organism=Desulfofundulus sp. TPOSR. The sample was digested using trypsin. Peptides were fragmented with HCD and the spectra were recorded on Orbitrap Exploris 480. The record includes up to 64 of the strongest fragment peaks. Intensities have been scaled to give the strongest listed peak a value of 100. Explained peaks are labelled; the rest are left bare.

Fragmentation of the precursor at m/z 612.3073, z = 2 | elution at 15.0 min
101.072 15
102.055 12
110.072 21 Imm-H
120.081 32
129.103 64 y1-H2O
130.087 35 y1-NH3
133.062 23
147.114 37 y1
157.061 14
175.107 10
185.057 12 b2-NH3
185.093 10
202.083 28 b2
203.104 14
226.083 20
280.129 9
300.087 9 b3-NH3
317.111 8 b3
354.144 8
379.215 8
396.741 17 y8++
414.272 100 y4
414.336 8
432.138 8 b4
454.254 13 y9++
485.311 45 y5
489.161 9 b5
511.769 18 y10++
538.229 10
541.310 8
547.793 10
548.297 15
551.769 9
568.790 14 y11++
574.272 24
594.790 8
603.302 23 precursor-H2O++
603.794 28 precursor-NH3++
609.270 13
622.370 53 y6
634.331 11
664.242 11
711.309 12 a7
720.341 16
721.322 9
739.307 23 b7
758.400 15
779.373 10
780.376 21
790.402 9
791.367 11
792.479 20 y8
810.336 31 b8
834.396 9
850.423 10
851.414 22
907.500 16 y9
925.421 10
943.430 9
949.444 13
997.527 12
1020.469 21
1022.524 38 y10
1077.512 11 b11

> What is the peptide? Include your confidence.
SNDDGIHAPGLK
Match confidence: near certain

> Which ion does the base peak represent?
For m/z 414.272, the assignment is y4: the last 4 residues (PGLK), charge 1+.